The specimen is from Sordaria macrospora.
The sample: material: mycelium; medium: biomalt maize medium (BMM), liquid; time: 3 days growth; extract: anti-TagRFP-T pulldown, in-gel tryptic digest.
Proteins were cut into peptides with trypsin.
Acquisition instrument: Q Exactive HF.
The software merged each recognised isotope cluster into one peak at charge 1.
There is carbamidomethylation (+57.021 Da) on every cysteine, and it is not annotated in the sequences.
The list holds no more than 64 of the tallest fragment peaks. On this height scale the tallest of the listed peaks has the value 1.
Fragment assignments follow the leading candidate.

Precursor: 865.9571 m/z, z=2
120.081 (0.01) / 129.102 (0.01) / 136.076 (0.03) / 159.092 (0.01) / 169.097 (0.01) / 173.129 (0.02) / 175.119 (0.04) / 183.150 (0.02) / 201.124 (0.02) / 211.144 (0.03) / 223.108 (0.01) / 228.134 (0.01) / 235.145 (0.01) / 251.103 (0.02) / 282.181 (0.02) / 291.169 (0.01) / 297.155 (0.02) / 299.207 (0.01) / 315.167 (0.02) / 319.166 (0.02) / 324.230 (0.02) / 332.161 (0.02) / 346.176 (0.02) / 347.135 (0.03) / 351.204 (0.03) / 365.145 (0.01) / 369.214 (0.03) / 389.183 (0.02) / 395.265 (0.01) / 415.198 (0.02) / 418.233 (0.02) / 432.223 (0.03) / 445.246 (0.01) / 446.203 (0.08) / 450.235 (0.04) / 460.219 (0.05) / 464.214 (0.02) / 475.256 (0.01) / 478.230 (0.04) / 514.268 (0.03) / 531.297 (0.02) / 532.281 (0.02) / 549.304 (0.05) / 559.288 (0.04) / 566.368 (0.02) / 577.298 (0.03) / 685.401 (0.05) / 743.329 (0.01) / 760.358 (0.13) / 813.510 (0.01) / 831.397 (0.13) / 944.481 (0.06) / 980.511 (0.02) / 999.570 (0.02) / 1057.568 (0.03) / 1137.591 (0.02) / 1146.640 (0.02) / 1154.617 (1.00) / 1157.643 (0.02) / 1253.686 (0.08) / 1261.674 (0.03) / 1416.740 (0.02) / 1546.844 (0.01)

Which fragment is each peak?
136.08 immonium Y, 169.10 int(AP), 173.13 int(LS-CO), 175.12 y1, 183.15 int(PL-CO), 201.12 int(LS), 211.14 int(PL), 223.11 int(SY-CO), 228.13 b3, 251.10 int(SY), 282.18 int(IAP), 297.16 b4-H2O, 315.17 b4, 324.23 int(PLI), 395.27 int(PLIA), 450.24 a5, 460.22 b5-H2O, 478.23 b5, 549.30 a6, 559.29 b6-H2O, 577.30 b6, 743.33 y7-NH3, 760.36 y7, 831.40 y8, 944.48 y9, 1057.57 y10, 1137.59 y11-NH3, 1154.62 y11, 1253.69 y12, 1416.74 y13

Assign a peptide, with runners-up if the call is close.
GGLSYVPLIAPATSNDR
Reliability: high

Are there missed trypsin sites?
None.

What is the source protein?
Tryptophan synthase (SMACR_08139, A0A8S8ZDN7), residues 146 to 162.

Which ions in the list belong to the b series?
b3, b4, b5 and b6.

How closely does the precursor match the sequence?
The computed m/z is 865.9572; the error is therefore -0.1 ppm.